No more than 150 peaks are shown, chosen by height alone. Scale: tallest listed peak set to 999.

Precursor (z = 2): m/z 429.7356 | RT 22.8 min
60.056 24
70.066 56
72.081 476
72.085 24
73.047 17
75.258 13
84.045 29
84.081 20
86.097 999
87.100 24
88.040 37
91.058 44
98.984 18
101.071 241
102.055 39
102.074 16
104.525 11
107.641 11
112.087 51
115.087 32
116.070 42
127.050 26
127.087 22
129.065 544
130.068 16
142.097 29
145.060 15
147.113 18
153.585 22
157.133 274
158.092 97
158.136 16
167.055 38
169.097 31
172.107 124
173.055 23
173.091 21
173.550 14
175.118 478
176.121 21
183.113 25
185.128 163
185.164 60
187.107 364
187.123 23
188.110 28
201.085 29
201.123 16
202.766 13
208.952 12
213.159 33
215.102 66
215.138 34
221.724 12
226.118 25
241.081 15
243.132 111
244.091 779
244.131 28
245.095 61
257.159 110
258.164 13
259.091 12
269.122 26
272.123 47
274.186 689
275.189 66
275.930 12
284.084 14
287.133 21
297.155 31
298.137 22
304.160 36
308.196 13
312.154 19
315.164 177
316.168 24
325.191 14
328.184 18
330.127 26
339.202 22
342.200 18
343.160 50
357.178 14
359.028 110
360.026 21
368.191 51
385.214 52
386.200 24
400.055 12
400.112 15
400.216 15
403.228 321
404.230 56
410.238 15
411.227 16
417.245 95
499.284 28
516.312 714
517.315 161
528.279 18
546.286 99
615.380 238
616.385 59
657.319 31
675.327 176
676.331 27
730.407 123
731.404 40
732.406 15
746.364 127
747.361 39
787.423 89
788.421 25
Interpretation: AGDVIEVR
Reliability: 99%
Modifications: none; Elemental formula: C36H63N11O13; Calculated monoisotopic mass: 857.4607 Da; Mass error: -4.7 ppm; Species: Nitrospira moscoviensis; Observed mass: 857.457 Da; Residues the ladder does not order: none
Fragment matches: 86.097 -> immonium L/I, 244.091 -> b3, 516.312 -> y4, 274.186 -> y2, 129.065 -> b2, 175.118 -> y1, 72.081 -> immonium V, 187.107 -> int. DV-28, 403.228 -> y3, 101.071 -> a2, 615.380 -> y5, 315.164 -> a4, 517.315 -> y4 13C, 730.407 -> y6, 243.132 -> int. IE, 257.159 -> y2-17, 158.092 -> y1-17, 787.423 -> y7, 215.102 -> int. DV, 275.189 -> y2 13C, 245.095 -> b3 13C, 185.164 -> int. VI-28, 616.385 -> y5 13C, 404.230 -> y3 13C, 385.214 -> y3-18, 112.087 -> immonium R-17, 343.160 -> b4, 272.123 -> int. GDV, 731.404 -> y6 13C, 102.055 -> immonium E, 88.040 -> immonium D, 215.138 -> int. IE-28, 213.159 -> int. VI, 84.045 -> immonium E-18, 188.110 -> int. DV-28 13C, 499.284 -> y4-17, 788.421 -> y7 13C, 386.200 -> y3-17, 87.100 -> immonium L/I 13C, 316.168 -> a4 13C, 173.055 -> int. GD, 176.121 -> y1 13C, 342.200 -> int. VIE, 328.184 -> int. DVI, 102.074 -> a2 13C, 130.068 -> b2 13C, 732.406 -> y6 13C2, 145.060 -> int. GD-28, 258.164 -> y2-17 13C, 308.196 -> y5^2

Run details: Biological source: Nitrospira moscoviensis. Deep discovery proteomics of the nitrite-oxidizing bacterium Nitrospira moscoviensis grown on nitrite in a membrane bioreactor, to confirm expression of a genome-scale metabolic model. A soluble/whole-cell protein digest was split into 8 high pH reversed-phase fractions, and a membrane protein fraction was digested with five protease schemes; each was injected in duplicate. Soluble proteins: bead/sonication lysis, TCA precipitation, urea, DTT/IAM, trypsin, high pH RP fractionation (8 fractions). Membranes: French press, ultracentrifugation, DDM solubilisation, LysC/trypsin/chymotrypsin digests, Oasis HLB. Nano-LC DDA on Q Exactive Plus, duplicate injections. Sample conditions: run type: fraction series; strain: M-1; genome: NZ_CP011801.1; material: cells; medium: NOB mineral salts medium with nitrite; setting: membrane bioreactor, steady state; extract: soluble protein fraction, high pH reversed-phase fractionated; fraction: high pH fraction 1. Proteolytic enzyme: trypsin.